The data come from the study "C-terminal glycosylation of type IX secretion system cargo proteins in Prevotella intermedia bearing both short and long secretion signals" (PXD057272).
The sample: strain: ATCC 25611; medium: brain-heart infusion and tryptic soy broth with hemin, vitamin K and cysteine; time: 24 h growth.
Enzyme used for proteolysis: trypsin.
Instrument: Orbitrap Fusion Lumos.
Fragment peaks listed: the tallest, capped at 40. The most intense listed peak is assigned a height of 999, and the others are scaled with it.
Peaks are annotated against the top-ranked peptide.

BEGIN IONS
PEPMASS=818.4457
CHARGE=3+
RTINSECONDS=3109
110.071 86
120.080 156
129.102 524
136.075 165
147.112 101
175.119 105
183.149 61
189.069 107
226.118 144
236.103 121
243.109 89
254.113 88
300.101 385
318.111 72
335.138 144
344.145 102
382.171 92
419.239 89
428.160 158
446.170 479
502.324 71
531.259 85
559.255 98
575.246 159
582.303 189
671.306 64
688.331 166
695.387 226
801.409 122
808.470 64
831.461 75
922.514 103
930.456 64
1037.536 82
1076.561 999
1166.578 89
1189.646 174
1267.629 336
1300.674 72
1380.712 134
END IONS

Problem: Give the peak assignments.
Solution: 175.12 y1 +R | 419.24 y3 +PF | 582.30 y4 +Y | 695.39 y5 +I | 808.47 y6 +L | 922.51 y7 +N | 1037.54 y8 +D | 1166.58 y9 +E | 1267.63 y10 +T | 1380.71 y11 +I | 831.46 b7 | 344.15 internal-VDE | 120.08 imm(F) | 136.08 imm(Y)

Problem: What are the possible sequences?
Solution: KFVDEVLNKITEDNLIYPFR (very likely, 90%)

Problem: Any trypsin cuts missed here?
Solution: The sequence shows 2: after K1 and K9.

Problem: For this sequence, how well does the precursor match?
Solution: The calculated m/z comes out at 818.4407, for an error of +6.1 ppm.

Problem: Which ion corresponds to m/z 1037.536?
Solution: m/z 1037.536 is labelled y8, which refers to the last 8 residues (DNLIYPFR), charge 1+.

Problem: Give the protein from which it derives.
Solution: S-ribosylhomocysteine lyase (luxS, A0A2G9IFZ2), residues 141 to 160 (not unique: other genes encoding it, 4).